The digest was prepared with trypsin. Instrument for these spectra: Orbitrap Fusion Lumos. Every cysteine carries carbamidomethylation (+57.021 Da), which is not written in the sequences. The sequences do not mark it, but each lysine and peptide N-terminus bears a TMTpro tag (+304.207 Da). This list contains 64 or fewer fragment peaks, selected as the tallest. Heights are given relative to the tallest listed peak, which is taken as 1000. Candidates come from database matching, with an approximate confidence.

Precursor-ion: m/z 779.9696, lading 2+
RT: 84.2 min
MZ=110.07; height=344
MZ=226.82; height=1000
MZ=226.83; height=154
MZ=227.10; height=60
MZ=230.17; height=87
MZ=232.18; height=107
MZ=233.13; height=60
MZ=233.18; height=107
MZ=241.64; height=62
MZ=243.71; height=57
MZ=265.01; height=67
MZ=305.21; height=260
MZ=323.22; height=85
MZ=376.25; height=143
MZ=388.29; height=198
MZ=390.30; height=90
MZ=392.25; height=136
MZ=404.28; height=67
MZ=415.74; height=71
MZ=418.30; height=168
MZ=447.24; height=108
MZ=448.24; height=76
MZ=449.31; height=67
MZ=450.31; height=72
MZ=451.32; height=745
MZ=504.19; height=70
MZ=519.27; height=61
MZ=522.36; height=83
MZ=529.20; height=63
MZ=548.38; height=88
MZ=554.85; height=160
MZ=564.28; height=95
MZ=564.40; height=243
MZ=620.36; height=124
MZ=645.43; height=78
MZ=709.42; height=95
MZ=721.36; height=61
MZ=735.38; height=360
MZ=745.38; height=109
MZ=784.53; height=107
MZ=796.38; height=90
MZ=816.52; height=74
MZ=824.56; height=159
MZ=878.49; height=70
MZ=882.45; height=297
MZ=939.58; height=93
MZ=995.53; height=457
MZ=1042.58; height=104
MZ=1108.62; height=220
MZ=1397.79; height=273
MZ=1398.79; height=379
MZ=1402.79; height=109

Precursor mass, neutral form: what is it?
It is 1557.925 Da, since (m/z − 1.00728) × 2 gives that value.

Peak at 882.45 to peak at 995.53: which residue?
The separation is 113.08, consistent with leucine or isoleucine (L/I) at residue mass 113.08.

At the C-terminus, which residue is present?
K, lysine.

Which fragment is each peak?
y1 +K = 451.32, y2 +I = 564.40, y4 +FL = 824.56, y5 +D = 939.58, b1 +S = 392.25, b3 +LD = 620.36, b4 +D = 735.38, b5 +F = 882.45, b6 +L = 995.53, b7 +I = 1108.62, cleaved tag = 305.21

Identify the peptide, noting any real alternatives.
SLDDFLIK [99%]

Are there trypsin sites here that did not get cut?
Zero.